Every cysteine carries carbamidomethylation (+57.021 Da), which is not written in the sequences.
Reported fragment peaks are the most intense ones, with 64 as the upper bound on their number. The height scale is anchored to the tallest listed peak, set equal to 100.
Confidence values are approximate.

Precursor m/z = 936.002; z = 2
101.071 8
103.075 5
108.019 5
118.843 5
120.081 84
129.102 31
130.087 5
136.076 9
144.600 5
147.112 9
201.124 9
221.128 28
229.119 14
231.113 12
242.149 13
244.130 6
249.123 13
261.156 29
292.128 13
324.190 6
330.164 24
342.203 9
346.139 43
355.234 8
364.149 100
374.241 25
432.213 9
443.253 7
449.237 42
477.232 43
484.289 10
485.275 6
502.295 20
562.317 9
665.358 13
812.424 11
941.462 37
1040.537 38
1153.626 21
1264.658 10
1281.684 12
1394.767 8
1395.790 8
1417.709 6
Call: FTDLIQLVEFYQLNK
Estimated probability: 99%
Formula: C89H135N19O25; Intensity explained: 92%; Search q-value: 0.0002; Source protein: Growth factor receptor-bound protein 14 (GRB14, Q14449); Measured neutral mass: 1869.989 Da
Explained peaks: Imm-Q at 101.07, Imm-F at 120.08, y1-H2O at 129.10, y1-NH3 at 130.09, Imm-Y at 136.08, y1 at 147.11, int(DL-CO) at 201.12, a2 at 221.13, int(DL) at 229.12, b2-H2O at 231.11, int(IQ) at 242.15, y2-NH3 at 244.13, b2 at 249.12, y2 at 261.16, int(YQ) at 292.13, int(TDL) at 330.16, int(DLI) at 342.20, b3-H2O at 346.14, int(LIQ) at 355.23, b3 at 364.15, y3 at 374.24, a4 at 449.24, b4 at 477.23, y4-H2O at 484.29, y4-NH3 at 485.28, y4 at 502.30, y5 at 665.36, y6 at 812.42, y7 at 941.46, y8 at 1040.54, y9 at 1153.63, y10-NH3 at 1264.66, y10 at 1281.68, y11 at 1394.77

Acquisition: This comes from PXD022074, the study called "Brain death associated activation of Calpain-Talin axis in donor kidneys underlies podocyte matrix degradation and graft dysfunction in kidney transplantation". Source organism: Homo sapiens. Sample conditions: run type: fraction series; material: kidney cortex biopsy, pooled; fraction: gel slice 14. Peptides were produced with trypsin as the protease. Instrument: Q Exactive HF.